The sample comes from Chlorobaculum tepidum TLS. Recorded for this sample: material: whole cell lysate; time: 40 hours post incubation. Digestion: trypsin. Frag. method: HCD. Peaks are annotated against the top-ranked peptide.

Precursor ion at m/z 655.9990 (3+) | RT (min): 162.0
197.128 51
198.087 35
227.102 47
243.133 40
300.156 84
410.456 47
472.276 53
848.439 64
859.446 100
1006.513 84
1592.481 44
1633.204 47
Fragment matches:
859.446,y7
1006.513,y8 +F
300.156,b3 +ADL
Peptide: ADLLM[+15.9949]TDALFSLM[+15.9949]SHLR - 60% / another sequence or form - 40%
Neutral mass: 1964.975 Da